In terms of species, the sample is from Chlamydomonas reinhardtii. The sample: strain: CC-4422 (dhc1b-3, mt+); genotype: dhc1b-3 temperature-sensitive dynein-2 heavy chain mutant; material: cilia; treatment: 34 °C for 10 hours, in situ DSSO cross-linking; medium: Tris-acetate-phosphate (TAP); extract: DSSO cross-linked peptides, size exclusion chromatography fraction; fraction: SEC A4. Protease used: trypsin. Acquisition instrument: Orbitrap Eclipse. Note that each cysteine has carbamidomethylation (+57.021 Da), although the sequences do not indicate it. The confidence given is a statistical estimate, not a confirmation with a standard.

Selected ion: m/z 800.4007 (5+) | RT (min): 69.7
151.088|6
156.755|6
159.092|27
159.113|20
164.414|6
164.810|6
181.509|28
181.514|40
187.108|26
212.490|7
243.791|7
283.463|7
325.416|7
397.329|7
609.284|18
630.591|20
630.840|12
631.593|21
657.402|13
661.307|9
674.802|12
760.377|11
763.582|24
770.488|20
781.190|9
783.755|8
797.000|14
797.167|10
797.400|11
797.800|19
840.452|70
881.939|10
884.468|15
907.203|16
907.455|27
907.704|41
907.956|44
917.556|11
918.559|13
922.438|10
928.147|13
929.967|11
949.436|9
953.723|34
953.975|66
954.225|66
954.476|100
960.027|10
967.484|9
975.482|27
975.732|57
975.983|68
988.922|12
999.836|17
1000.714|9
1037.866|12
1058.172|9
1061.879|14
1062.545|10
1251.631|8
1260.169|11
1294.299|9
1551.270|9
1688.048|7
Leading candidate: VSWGSYHAITDMMPSLALRYPIMCYHFLAALNLR
Assignment confidence: tentative
Precursor neutral mass: 3996.967 Da
Ions assigned: 657.402 (y(6)+); 770.488 (y(7)+); 917.556 (y(8)+); 1260.169 (y(21)++); 840.452 (y(21)+++); 999.836 (y(25)+++); 187.108 (b(2)+); 609.284 (b(11)++); 674.802 (b(12)++); 159.113 (a(2)+); 797.000 (prec-NH3^5); 159.092 (W immonium); 918.559 (y(8)+ isotope)